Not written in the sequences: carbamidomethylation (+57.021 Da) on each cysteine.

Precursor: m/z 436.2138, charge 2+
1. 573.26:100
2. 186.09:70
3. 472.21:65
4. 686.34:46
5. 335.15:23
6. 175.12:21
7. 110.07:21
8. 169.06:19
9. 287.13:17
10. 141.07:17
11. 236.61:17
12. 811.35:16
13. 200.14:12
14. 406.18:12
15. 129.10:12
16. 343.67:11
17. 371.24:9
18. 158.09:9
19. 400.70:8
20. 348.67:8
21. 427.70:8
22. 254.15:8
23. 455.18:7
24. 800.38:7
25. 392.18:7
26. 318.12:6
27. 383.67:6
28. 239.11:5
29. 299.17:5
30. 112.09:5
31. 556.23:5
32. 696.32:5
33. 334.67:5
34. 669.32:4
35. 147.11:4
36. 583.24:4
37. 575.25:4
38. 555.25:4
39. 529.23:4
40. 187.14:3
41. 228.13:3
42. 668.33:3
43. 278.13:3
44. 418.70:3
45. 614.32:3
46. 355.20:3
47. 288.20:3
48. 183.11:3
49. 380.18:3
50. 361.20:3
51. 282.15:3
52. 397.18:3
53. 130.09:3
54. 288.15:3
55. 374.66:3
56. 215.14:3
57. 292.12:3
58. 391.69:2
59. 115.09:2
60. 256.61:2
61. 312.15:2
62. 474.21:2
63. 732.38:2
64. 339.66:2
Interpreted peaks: 110.07 -> immonium H | 112.09 -> immonium R-NH3 | 158.09 -> a2 | 169.06 -> b2-NH3 | 175.12 -> y1 | 186.09 -> b2 | 187.14 -> int(LT-CO) | 200.14 -> int(NL-CO) | 215.14 -> int(LT) | 228.13 -> int(NL) | 239.11 -> int(TH) | 278.13 -> y4-H2O++ | 282.15 -> b3-NH3 | 287.13 -> y4++ | 299.17 -> b3 | 318.12 -> y2-NH3 | 334.67 -> y5-H2O++ | 335.15 -> y2 | 343.67 -> y5++ | 391.69 -> y6-H2O++ | 392.18 -> y6-NH3++ | 400.70 -> y6++ | 427.70 -> prec-NH3++ | 455.18 -> y3-NH3 | 472.21 -> y3 | 555.25 -> y4-H2O | 556.23 -> y4-NH3 | 573.26 -> y4 | 668.33 -> y5-H2O | 669.32 -> y5-NH3 | 686.34 -> y5 | 800.38 -> y6
Suggested sequence: ANLTHCR
P(correct): 99%
Close rivals: none found
Chemical formula: C34H58N14O11S; Backbone bonds with an ion: 6 of 6; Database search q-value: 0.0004; Observed mass: 870.413 Da; Order not fixed by the main ion series: none

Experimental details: The protease here was trypsin. MS/MS on Orbitrap Exploris 480, fragmentation by HCD.